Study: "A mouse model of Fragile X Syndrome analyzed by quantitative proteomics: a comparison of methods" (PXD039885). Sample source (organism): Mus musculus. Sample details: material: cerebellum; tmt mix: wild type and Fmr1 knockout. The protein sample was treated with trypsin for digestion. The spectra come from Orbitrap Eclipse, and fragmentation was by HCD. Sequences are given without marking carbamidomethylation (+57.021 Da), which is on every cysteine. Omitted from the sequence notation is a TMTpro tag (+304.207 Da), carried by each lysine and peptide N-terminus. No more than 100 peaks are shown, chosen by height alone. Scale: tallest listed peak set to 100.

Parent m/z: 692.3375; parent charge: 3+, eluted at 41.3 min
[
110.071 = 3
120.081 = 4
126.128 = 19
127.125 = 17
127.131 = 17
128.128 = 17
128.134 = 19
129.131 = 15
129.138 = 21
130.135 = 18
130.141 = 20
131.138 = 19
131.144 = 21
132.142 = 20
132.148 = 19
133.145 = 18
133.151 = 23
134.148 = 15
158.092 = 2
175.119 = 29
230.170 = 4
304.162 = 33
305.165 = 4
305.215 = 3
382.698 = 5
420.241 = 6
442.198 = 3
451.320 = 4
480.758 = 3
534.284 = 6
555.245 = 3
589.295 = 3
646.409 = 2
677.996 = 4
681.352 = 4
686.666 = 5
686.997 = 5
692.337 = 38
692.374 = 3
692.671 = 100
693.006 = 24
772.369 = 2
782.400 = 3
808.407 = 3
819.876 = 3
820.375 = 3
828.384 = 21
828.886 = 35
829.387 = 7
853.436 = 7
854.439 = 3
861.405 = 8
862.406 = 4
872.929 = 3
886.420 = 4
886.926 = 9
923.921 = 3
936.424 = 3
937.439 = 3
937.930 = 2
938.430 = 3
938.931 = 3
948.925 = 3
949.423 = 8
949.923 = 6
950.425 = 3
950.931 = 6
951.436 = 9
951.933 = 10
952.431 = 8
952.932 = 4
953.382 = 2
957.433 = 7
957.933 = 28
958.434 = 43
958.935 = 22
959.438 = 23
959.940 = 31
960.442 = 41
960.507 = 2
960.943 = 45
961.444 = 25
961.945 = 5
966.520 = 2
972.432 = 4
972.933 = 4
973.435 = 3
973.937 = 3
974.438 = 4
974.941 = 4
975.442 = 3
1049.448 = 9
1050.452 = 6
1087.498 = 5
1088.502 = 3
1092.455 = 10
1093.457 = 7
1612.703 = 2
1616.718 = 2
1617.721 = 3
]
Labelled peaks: 175.12 y1 +R, 304.16 y2 +E, 589.30 y5 +GVE, 861.41 y8 +GTN, 555.25 y10(2+) +PE[Cation:Na], 828.38 y15(2+), 420.24 b1 +D, 534.28 b2 +N, 681.35 b3 +F, 782.40 b4 +T, 853.44 b5 +A, 966.52 b6 +I, 158.09 y1-NH3, 1092.46 y10-NH3, 819.88 y15-NH3(2+), 686.67 precursor-NH3(3+), 692.34 precursor(3+), 120.08 imm. F, 305.22 intact tag, 126.13 reporter ion, 127.13 reporter ion, 127.13 reporter ion, 128.13 reporter ion, 128.13 reporter ion, 129.13 reporter ion, 129.14 reporter ion, 130.14 reporter ion, 130.14 reporter ion, 131.14 reporter ion, 131.14 reporter ion, 132.14 reporter ion, 132.15 reporter ion, 133.15 reporter ion, 133.15 reporter ion, 134.15 reporter ion, 305.17 y2 13C, 687.00 precursor-NH3(3+) 13C, 820.38 y15-NH3(2+) 13C, 828.89 y15(2+) 13C, 829.39 y15(2+) 13C2, 854.44 b5 13C, 862.41 y8 13C, 1093.46 y10-NH3 13C
Likeliest peptide: DNFTAIPEGTNGVEER and a sodium ion in place of a proton (+21.982 Da), position not fixed by the fragments (90%)
Organism: Mus musculus; Neutral mass: 2073.991 Da